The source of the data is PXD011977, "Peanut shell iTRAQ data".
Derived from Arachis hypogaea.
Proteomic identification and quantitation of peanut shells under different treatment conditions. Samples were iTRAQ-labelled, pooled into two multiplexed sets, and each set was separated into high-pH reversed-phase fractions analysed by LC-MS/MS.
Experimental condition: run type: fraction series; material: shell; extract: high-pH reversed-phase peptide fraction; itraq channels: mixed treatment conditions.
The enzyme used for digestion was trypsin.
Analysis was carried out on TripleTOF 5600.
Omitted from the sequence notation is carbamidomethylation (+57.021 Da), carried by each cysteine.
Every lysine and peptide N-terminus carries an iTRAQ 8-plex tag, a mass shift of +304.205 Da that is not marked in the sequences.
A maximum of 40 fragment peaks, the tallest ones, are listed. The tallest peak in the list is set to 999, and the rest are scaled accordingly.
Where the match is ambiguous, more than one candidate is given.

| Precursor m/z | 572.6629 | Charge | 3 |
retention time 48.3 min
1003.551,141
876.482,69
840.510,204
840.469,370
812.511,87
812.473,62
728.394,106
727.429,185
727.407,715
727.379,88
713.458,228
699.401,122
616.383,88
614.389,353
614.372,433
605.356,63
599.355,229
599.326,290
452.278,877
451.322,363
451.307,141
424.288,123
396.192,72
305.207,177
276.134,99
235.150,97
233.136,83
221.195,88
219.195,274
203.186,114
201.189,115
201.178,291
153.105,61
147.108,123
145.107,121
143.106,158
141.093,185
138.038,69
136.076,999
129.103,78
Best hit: FFQLYVYK
P(correct): 0.99
Other candidates: none in contention
Calculated monoisotopic mass: 1714.9908 Da
Explained intensity: 52%
Backbone bonds with an ion: 7 of 7
Order taken from the database: none
Marked peaks: 136.076 = imm(Y), 452.278 = b1, 727.407 = b3, 451.322 = y1, 614.389 = y2, 599.355 = b2, 713.458 = y3, 840.510 = b4, 1003.551 = b5, 424.288 = a1, 699.401 = a3, 276.134 = internal FQ